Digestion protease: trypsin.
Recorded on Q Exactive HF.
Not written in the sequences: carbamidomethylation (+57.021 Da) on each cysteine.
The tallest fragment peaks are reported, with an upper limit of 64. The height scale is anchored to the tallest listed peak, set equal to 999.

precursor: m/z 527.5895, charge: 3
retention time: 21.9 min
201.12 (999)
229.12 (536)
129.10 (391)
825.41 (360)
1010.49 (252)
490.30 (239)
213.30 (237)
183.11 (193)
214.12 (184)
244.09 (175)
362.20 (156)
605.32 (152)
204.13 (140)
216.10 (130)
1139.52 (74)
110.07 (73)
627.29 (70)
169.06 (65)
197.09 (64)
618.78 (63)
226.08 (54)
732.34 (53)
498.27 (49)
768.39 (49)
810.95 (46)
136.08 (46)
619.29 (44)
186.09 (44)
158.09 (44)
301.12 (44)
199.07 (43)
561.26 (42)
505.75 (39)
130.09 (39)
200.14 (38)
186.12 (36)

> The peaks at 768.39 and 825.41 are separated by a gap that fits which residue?
The gap comes to 57.02. The residue that fits is glycine (G), residue mass 57.02.

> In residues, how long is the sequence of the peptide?
15 residues long.

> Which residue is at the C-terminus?
It is lysine (K).

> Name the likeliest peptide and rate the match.
VEVNEGQGYDKGTGK
Posterior probability: 99%

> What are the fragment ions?
y2 = 204.13 | y4 = 362.20 | y5 = 490.30 | y6 = 605.32 | y7 = 768.39 | y8 = 825.41 | y10 = 1010.49 | y10 2+ = 505.75 | y11 = 1139.52 | y12 2+ = 627.29 | b2 = 229.12 | y1-H2O = 129.10 | y1-NH3 = 130.09 | y2-H2O = 186.12 | y11-H2O 2+ = 561.26 | y12-NH3 2+ = 618.78 | y14-H2O 2+ = 732.34 | a2 = 201.12 | int. GQ-CO = 158.09 | int. GQ = 186.09 | int. VN = 214.12 | int. GTG = 216.10 | int. NE-H2O = 226.08 | int. NE = 244.09 | int. NEG = 301.12 | immonium Y = 136.08

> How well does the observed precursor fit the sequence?
m/z calculated: 527.5899. Resulting error: -0.7 ppm.

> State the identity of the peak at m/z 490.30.
The ion observed at m/z 490.30 is y5. It represents the last 5 residues (KGTGK), charge 1+.

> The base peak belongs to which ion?
At m/z 201.12 the ion is a2, which denotes the first 2 residues (VE), charge 1+, minus CO.

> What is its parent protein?
C1q domain-containing protein (DPMN_141410, A0A9D4G9X7), residues 165 to 179 (shared; other genes: 3).